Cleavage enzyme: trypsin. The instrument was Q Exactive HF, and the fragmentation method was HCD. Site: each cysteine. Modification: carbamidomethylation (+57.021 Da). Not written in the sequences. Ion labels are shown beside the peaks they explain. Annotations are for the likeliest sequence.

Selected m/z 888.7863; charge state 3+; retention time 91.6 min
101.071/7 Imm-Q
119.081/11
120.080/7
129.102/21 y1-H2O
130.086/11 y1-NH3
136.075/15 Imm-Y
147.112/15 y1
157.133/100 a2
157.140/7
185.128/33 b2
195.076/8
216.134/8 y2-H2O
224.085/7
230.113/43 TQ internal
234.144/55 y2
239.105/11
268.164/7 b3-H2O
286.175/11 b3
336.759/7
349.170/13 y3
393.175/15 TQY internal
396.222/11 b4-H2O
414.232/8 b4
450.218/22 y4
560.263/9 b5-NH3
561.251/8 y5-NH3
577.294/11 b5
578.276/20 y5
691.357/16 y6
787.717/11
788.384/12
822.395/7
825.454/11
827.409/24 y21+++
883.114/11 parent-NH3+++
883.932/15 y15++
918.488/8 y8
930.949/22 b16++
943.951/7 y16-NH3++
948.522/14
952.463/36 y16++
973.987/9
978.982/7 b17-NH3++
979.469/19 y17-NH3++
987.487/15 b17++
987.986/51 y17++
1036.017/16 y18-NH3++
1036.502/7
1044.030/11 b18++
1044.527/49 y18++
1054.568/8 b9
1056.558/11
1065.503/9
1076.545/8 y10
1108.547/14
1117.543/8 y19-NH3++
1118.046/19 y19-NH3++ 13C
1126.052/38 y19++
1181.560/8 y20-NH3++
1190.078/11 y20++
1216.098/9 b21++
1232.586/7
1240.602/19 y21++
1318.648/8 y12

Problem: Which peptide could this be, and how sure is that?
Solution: AITQYIAHRYENQGTNLLQTDSK [almost certain]